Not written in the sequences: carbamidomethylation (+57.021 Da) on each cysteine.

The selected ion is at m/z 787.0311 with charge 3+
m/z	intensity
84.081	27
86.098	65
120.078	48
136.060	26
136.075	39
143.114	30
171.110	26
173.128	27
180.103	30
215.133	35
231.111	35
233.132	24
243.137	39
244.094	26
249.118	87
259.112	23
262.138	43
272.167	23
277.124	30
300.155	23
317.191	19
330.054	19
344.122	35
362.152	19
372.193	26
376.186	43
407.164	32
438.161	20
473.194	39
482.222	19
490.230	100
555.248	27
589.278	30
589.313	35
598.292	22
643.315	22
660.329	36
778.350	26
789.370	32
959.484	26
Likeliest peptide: EFLENYLM[+15.9949]TDQGLEAVNNDK
Est. probability: 90%
Modified residues: oxidation on M8 | Formula: C101H155N25O38S | Monoisotopic mass: 2358.0686 Da | Mass error: +1.2 ppm | Intensity explained: 56% | Neutral mass: 2358.071 Da
Peaks accounted for: 262.138 is y2; 376.186 is y3; 490.230 is y4; 660.329 is y6; 789.370 is y7; 959.484 is y9; 277.124 is b2; 473.194 is y4-NH3; 643.315 is y6-NH3; 259.112 is b2-H2O; 372.193 is b3-H2O; 778.350 is b6-H2O; 243.137 is int LE; 244.094 is int EN; 300.155 is int GLE; 344.122 is int NND; 84.081 is imm. K-NH3; 86.098 is imm. L/I; 120.078 is imm. F; 136.075 is imm. Y

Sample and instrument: Species: Klebsiella pneumoniae. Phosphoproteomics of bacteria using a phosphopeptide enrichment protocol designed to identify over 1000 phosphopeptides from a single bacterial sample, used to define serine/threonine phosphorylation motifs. Sample conditions: extract: phosphopeptide enrichment. The sample was digested using trypsin. Instrument = TripleTOF 5600.